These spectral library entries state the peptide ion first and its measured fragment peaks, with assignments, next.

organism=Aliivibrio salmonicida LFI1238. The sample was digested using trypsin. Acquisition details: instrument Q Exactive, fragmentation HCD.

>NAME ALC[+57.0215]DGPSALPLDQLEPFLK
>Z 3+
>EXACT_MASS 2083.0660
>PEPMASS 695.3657
Mass | abundance % | assignment
:--- | :--- | :---
147.113 | 30 | y1
157.133 | 25 | a2
159.092 | 26 | 
171.113 | 12 | 
173.128 | 41 | 
175.119 | 33 | 
177.102 | 40 | 
183.149 | 55 | 
185.128 | 17 | b2
185.165 | 11 | 
193.097 | 22 | 
197.128 | 12 | 
201.123 | 28 | 
205.097 | 25 | 
211.144 | 29 | 
215.139 | 10 | 
217.134 | 17 | 
230.113 | 10 | 
233.165 | 12 | 
235.108 | 12 | 
244.093 | 26 | 
245.128 | 29 | 
260.197 | 34 | y2
262.118 | 27 | 
263.103 | 10 | 
275.175 | 14 | 
276.065 | 11 | 
314.208 | 10 | 
322.188 | 12 | 
326.171 | 48 | PLD internal
333.086 | 10 | C[+57.0215]DG internal
343.196 | 10 | 
357.177 | 13 | LDQ internal
358.212 | 16 | PFL internal
381.193 | 14 | 
454.230 | 24 | PLDQ internal
459.246 | 24 | 
504.318 | 100 | y4
558.315 | 14 | 
567.314 | 11 | PLDQL internal
600.338 | 25 | y10^2
615.349 | 20 | y5-H2O
629.380 | 37 | 
633.361 | 18 | y5
683.282 | 15 | b7-H2O
701.290 | 13 | b7
705.382 | 24 | 
744.425 | 11 | 
746.446 | 17 | y6
754.317 | 18 | b8-H2O
772.328 | 27 | b8
804.451 | 12 | 
842.490 | 20 | 
857.477 | 12 | y7-NH3
867.402 | 11 | b9-H2O
874.504 | 13 | y7
885.413 | 15 | b9
919.477 | 10 | 
978.540 | 11 | 
989.532 | 42 | y8
1102.618 | 15 | y9
1104.548 | 10 | 
1199.667 | 48 | y10
1334.623 | 10 | 
Confidence in the match: confident, 99%

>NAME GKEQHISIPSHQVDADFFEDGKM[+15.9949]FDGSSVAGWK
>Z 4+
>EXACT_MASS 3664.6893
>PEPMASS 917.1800
Mass | abundance % | assignment
:--- | :--- | :---
251.150 | 21 | HI internal
266.125 | 23 | QH internal
283.140 | 16 | 
297.156 | 32 | b3-H2O
302.098 | 15 | DAD internal
315.166 | 20 | b3
333.192 | 35 | y2
390.213 | 68 | y3
395.168 | 18 | EQH internal
443.225 | 13 | b4
450.209 | 35 | PSHQ internal
461.251 | 72 | y4
549.278 | 17 | PSHQV internal
552.289 | 16 | a5
560.318 | 14 | y5
580.284 | 51 | b5
593.821 | 21 | 
598.813 | 17 | b11-H2O^2
607.818 | 31 | b11^2
616.331 | 34 | 
647.353 | 16 | y6
661.832 | 14 | 
664.301 | 19 | PSHQVD internal
665.371 | 20 | a6
671.847 | 59 | b12^2
693.374 | 62 | b6
693.831 | 23 | 
721.380 | 21 | b13^2
778.895 | 21 | b14^2
780.400 | 28 | b7
791.404 | 97 | y8
850.366 | 21 | 
871.927 | 29 | b16^2
875.474 | 30 | b8-H2O
893.484 | 100 | b8
901.181 | 14 | precursor-CH4SO^4
901.430 | 44 | precursor-CH4SO^4+i
901.682 | 42 | precursor-CH4SO^4+2i
906.431 | 56 | y9
913.178 | 21 | 
913.427 | 17 | 
925.078 | 18 | y25^3
925.413 | 34 | y25^3+i
945.462 | 22 | b17^2
945.963 | 31 | b17^2+i
962.433 | 15 | y17^2
1019.498 | 17 | 
1053.500 | 72 | y10
1059.560 | 15 | b10-H2O
1075.503 | 15 | 
1077.573 | 23 | b10
1083.517 | 15 | b19^2
1112.977 | 17 | y20^2
1113.480 | 27 | y20^2+i
1130.513 | 18 | y21-CH4SO^2
1136.537 | 53 | y11-CH4SO
1141.030 | 16 | b20^2
1162.513 | 24 | y21^2
1200.534 | 46 | y11
1214.630 | 17 | b11
1218.030 | 18 | y22-NH3^2
1385.652 | 16 | y13
1387.618 | 20 | 
1388.581 | 18 | 
Confidence in the match: confident, 99%

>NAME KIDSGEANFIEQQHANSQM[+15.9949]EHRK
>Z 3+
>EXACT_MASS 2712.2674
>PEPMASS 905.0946
Mass | abundance % | assignment
:--- | :--- | :---
197.165 | 28 | 
214.191 | 7 | a2
224.175 | 5 | b2-H2O
240.098 | 6 | 
242.186 | 18 | b2
303.214 | 16 | y2
312.178 | 11 | 
333.177 | 11 | 
339.202 | 11 | b3-H2O
357.212 | 29 | b3
440.272 | 35 | y3
569.314 | 6 | y4
595.296 | 11 | y10-CH4SO^2
627.292 | 16 | y10^2
630.310 | 6 | b6
785.388 | 5 | 
815.388 | 6 | b8
819.874 | 5 | y13^2
834.900 | 6 | b15^2
835.388 | 6 | 
841.062 | 11 | 
844.418 | 6 | 
844.914 | 11 | 
855.417 | 11 | 
856.723 | 12 | 
862.398 | 10 | y22^3
863.068 | 6 | 
867.442 | 6 | y7-CH4SO
878.089 | 11 | 
878.421 | 21 | 
883.763 | 47 | precursor-CH4SO^3
884.097 | 100 | precursor-CH4SO^3+i
893.747 | 12 | 
899.423 | 35 | precursor-NH3^3
917.947 | 5 | 
931.443 | 6 | y7
962.456 | 12 | b9
981.484 | 17 | y8-CH4SO
1007.472 | 18 | 
1010.485 | 11 | y17-CH4SO^2
1042.491 | 17 | y17^2
1045.483 | 15 | y8
1052.519 | 15 | y9-CH4SO
1075.547 | 6 | b10
1103.526 | 6 | y19-CH4SO^2
1107.007 | 11 | y18^2
1116.521 | 28 | y9
1135.514 | 12 | y19^2
1147.037 | 22 | y20-CH4SO^2
1179.038 | 29 | y20^2
1189.579 | 16 | y10-CH4SO
1196.032 | 15 | 
1204.552 | 50 | y21-CH4SO^2
1219.531 | 5 | 
1227.552 | 5 | y21-H2O^2
1228.041 | 11 | y21-NH3^2
1236.549 | 32 | y21^2
1237.052 | 65 | y21^2+i
1253.577 | 16 | y10
1261.090 | 13 | y22-CH4SO^2
1293.089 | 13 | y22^2
1460.689 | 6 | b13
1509.687 | 10 | y12
2428.605 | 5 | 
Confidence in the match: confident, 99%

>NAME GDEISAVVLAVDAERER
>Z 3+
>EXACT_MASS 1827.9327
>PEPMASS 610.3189
Mass | abundance % | assignment
:--- | :--- | :---
127.050 | 23 | 
129.102 | 16 | 
130.086 | 6 | 
136.076 | 50 | 
143.118 | 12 | AV-CO internal
145.061 | 13 | a2
147.113 | 9 | 
158.092 | 14 | y1-NH3
159.077 | 7 | SA internal
159.113 | 9 | 
171.113 | 11 | AV internal
173.056 | 45 | b2
175.119 | 19 | y1
185.165 | 5 | 
186.087 | 14 | 
186.124 | 7 | 
187.108 | 6 | 
197.129 | 12 | 
201.124 | 7 | IS internal
204.134 | 21 | 
215.139 | 11 | EI-CO internal
227.103 | 8 | 
235.108 | 5 | 
242.150 | 6 | 
243.134 | 6 | EI internal
245.077 | 7 | DE internal
258.145 | 20 | SAV internal
260.139 | 7 | 
261.155 | 7 | 
265.118 | 6 | 
284.088 | 8 | b3-H2O
288.134 | 6 | 
301.115 | 6 | 
302.098 | 40 | b3
318.145 | 5 | 
330.675 | 12 | y5^2
335.175 | 17 | 
336.156 | 6 | 
355.070 | 25 | 
357.213 | 9 | SAVV internal
369.176 | 12 | 
403.161 | 9 | 
436.223 | 15 | 
460.263 | 6 | y3
488.283 | 6 | 
529.783 | 8 | y9^2
579.317 | 21 | y10^2
599.286 | 13 | 
601.367 | 8 | 
622.247 | 7 | 
628.852 | 19 | y11^2
660.343 | 14 | y5
664.371 | 26 | y12^2
670.323 | 24 | 
707.886 | 100 | y13^2
728.406 | 6 | 
764.428 | 25 | y14^2
769.390 | 10 | 
770.395 | 12 | 
828.949 | 7 | y15^2
840.429 | 7 | 
928.449 | 7 | y8-NH3
945.475 | 6 | y8
1041.530 | 8 | y9-NH3
Confidence in the match: confident, 99%

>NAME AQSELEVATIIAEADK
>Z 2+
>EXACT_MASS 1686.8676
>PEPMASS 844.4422
Mass | abundance % | assignment
:--- | :--- | :---
120.081 | 10 | 
129.102 | 16 | y1-H2O
130.086 | 8 | y1-NH3
147.113 | 18 | y1
155.082 | 7 | 
166.050 | 16 | 
183.077 | 60 | b2-NH3
185.129 | 7 | IA internal
189.087 | 7 | SE-CO internal
197.129 | 8 | TI-H2O internal
198.087 | 7 | QS-H2O internal
199.071 | 12 | SE-H2O internal
200.103 | 100 | b2
201.087 | 9 | AE internal
201.123 | 7 | 
215.139 | 12 | TI internal
216.098 | 8 | QS internal
217.082 | 34 | SE internal
217.137 | 9 | 
226.119 | 7 | 
227.103 | 8 | 
243.134 | 27 | EL internal
252.098 | 8 | 
254.150 | 7 | 
262.140 | 16 | y2
268.166 | 14 | 
269.124 | 19 | b3-H2O
270.108 | 12 | b3-NH3
287.135 | 23 | b3
312.155 | 12 | SEL-H2O internal
314.171 | 8 | IAE internal
327.130 | 7 | 
328.114 | 7 | 
330.166 | 27 | SEL internal
333.177 | 27 | y3
342.130 | 31 | 
342.202 | 7 | LEV internal
381.140 | 13 | 
383.193 | 11 | 
390.115 | 9 | 
398.167 | 20 | b4-H2O
399.260 | 8 | ATII internal
401.203 | 8 | EVAT internal
416.178 | 14 | b4
441.198 | 16 | 
444.209 | 8 | y4-H2O
459.208 | 14 | SELE internal
462.220 | 25 | y4
496.277 | 11 | 
511.252 | 7 | b5-H2O
529.262 | 7 | b5
533.257 | 45 | y5
609.362 | 6 | 
646.341 | 37 | y6
658.305 | 6 | b6
759.425 | 16 | y7
860.472 | 36 | y8
931.509 | 64 | y9
937.498 | 7 | 
985.451 | 7 | 
1030.579 | 51 | y10
1159.621 | 44 | y11
1272.706 | 27 | y12
1488.781 | 22 | y14
Confidence in the match: confident, 99%